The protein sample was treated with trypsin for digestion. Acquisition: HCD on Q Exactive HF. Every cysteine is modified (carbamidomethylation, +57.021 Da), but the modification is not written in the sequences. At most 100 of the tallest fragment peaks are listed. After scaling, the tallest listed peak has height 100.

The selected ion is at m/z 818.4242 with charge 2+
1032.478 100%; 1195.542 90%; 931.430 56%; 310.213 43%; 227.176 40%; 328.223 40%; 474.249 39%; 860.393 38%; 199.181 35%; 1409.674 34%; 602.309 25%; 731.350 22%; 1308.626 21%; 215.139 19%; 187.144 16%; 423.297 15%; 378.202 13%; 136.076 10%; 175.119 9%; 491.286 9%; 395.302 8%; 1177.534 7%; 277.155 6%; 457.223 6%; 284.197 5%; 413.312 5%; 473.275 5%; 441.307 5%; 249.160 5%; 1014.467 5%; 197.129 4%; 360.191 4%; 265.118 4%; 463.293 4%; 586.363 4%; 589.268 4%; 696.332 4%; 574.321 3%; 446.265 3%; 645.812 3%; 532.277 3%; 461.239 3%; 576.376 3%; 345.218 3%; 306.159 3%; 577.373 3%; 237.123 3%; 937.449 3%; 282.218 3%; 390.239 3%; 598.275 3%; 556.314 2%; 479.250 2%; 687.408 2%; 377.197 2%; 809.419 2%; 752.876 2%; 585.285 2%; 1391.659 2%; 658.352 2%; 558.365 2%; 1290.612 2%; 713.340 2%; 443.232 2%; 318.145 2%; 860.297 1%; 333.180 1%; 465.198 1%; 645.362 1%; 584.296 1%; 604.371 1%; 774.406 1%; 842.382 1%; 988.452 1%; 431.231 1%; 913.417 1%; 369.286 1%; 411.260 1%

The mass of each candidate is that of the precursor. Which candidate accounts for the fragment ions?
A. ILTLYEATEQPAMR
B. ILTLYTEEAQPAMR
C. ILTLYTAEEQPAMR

C.

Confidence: 99%
Annotated peaks: immonium Y at 136.076, y1+ at 175.119, int. LT-CO at 187.144, int. LT-H2O at 197.129, a2+ at 199.181, int. LT at 215.139, b2+ at 227.176, int. YT-CO at 237.123, int. LY-CO at 249.160, int. YT at 265.118, int. LY at 277.155, y2+ at 306.159, b3-H2O+ at 310.213, b3+ at 328.223, int. TLY-H2O at 360.191, y3+ at 377.197, int. TLY at 378.202, a4+ at 413.312, b4-H2O+ at 423.297, b4+ at 441.307, y4-NH3+ at 457.223, int. YTAE at 465.198, y4+ at 474.249, int. TLYT at 479.250, int. LTLY at 491.286, a5+ at 576.376, y5-NH3+ at 585.285, b5-H2O+ at 586.363, y10-H2O++ at 589.268, y10++ at 598.275, y5+ at 602.309, b5+ at 604.371, y11-H2O++ at 645.812, b6-H2O+ at 687.408, y12-H2O++ at 696.332, y6-H2O+ at 713.340, y6+ at 731.350, y13-H2O++ at 752.876, prec-H2O++ at 809.419, y7-H2O+ at 842.382, y7+ at 860.393, y8-H2O+ at 913.417, y8+ at 931.430, y9-H2O+ at 1014.467, y9+ at 1032.478, y10-H2O+ at 1177.534, y10+ at 1195.542, y11-H2O+ at 1290.612, y11+ at 1308.626, y12-H2O+ at 1391.659, y12+ at 1409.674